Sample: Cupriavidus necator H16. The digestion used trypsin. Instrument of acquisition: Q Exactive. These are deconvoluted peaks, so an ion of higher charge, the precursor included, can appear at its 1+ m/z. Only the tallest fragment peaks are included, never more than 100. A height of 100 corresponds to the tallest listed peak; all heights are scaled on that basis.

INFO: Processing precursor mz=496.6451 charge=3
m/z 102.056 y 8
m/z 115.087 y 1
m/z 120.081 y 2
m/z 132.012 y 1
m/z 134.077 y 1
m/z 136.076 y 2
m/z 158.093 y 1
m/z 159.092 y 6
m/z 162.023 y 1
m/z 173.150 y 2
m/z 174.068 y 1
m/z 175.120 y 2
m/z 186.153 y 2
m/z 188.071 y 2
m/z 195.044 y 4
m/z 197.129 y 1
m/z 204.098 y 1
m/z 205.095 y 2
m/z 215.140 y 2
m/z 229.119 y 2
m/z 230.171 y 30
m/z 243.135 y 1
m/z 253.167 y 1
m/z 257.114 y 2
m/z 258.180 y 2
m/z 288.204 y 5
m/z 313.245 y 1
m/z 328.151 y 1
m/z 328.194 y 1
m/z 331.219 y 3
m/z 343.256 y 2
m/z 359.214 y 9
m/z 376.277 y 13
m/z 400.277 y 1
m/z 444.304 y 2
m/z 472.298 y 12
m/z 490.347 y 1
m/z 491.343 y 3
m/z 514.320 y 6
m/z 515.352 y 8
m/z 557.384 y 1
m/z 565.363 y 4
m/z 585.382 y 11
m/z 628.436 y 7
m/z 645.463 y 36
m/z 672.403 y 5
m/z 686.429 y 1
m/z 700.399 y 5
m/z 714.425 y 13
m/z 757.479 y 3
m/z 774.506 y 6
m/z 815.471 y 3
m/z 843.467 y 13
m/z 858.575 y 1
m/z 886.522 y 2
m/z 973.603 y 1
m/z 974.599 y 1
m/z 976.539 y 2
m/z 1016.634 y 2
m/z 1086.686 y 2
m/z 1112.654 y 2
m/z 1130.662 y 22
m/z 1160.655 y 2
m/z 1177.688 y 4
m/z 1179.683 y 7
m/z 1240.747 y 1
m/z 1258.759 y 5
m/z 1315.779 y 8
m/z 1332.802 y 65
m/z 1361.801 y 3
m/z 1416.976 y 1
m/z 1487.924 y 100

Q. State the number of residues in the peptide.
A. The peptide is 8 residues long.

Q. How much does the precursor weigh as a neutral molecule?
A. Computed: 1486.913 Da. Method: (m/z − 1.00728) × 3.

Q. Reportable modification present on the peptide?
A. Yes, it is modified: a TMT 6/10/11-plex tag on the N-terminus and a TMT 6/10/11-plex tag on K8.

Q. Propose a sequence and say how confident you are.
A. [TMT6plex]-ELLEEIRK[TMT6plex] (prob. 99%)

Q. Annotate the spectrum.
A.
- 102.056: imm E
- 230.171: cleaved tag
- 258.180: y2-NH3++
- 331.219: a1+
- 359.214: b1+
- 376.277: y1+
- 444.304: a2+
- 472.298: b2+
- 515.352: y2-NH3+
- 557.384: a3+
- 565.363: y7++
- 585.382: b3+
- 628.436: y3-NH3+
- 645.463: y3+
- 686.429: a4+
- 714.425: b4+
- 757.479: y4-NH3+
- 774.506: y4+
- 815.471: a5+
- 843.467: b5+
- 886.522: y5-NH3+
- 1016.634: y6+
- 1112.654: b7+
- 1487.924: precursor+

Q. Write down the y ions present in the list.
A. y1, y3, y4, y6 and y7.

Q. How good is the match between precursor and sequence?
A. The expected m/z is 496.6448, making the error +0.7 ppm.

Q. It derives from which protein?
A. Fructose-1,6-bisphosphate aldolase (fba, Q0KE54), residues 240 to 247.